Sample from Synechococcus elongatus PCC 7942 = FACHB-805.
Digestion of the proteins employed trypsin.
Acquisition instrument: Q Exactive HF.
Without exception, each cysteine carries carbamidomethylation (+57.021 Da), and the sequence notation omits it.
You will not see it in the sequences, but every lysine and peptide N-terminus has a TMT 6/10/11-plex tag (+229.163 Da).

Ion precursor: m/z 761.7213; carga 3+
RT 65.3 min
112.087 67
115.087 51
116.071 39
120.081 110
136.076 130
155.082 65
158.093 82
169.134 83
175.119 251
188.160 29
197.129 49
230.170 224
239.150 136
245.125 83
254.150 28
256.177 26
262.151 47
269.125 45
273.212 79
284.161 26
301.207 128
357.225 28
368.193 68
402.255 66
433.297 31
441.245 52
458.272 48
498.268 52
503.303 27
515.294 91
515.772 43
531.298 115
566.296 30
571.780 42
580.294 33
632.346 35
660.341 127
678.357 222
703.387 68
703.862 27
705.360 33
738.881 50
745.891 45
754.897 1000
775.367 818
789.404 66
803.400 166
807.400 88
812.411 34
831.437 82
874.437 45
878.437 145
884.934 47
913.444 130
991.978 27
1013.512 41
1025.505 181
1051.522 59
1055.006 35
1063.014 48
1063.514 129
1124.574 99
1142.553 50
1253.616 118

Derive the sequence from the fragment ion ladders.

Converting the precursor at m/z 761.7213 (3+) to neutral mass gives 2282.142 Da.

The y ladder begins at 19.018 (water plus a proton) and is read from the C-terminus:
y1 175.119: +156.101 = R
y2 262.151: +87.032 = S
y4 458.272: +196.121 = a gap, perhaps P + V
y5 515.294: +57.022 = G
y6 678.357: +163.063 = Y
y7 807.400: +129.043 = E
y8 878.437: +71.037 = A
y9 1025.505: +147.068 = F
y10 1124.574: +99.069 = V
y11 1253.616: +129.042 = E
From the final y ion to the whole peptide (MH+): 1029.53 = an unread stretch

In the b series, reading runs from the N-terminus and begins at a proton (1.007):
b1 301.207: +300.200 = A with the terminal +229.16
b2 402.255: +101.048 = T
b3 531.298: +129.043 = E
b4 660.341: +129.043 = E
b5 775.367: +115.026 = D
b6 874.437: +99.070 = V

The complement of y 1253.616 lies 156.10 from b 874.437: R

The steps fix ATEEDVREVFAEYG{196.121}SR, where a mass stands for residues that they leave open.

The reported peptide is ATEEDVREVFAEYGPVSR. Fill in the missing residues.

196.121: PV, 196.121 by calculation
Whole peptide: calculated 2282.138 Da, measured 2282.142.

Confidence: 0.99
Peak labels: 175.119 y1, 262.151 y2, 458.272 y4, 515.294 y5, 678.357 y6, 807.400 y7, 878.437 y8, 1025.505 y9, 1124.574 y10, 1253.616 y11, 705.360 y12²⁺, 754.897 y13²⁺, 812.411 y14²⁺, 991.978 y17²⁺, 301.207 b1, 402.255 b2, 531.298 b3, 660.341 b4, 775.367 b5, 874.437 b6, 515.772 b7²⁺, 580.294 b8²⁺, 738.881 b11²⁺, 803.400 b12²⁺, 884.934 b13²⁺, 913.444 b14²⁺, 158.093 y1-NH3, 245.125 y2-NH3, 441.245 y4-NH3, 498.268 y5-NH3, 745.891 y13-H2O²⁺, 1013.512 b7-NH3, 1142.553 b8-NH3, 571.780 b8-NH3²⁺, 273.212 a1, 503.303 a3, 632.346 a4, 155.082 internal GP, 169.134 internal PV-CO, 197.129 internal PV, 254.150 internal GPV, 256.177 internal VR, 284.161 internal PVS, 112.087 R-NH3 immonium, 120.081 F immonium, 136.076 Y immonium, 230.170 whole tag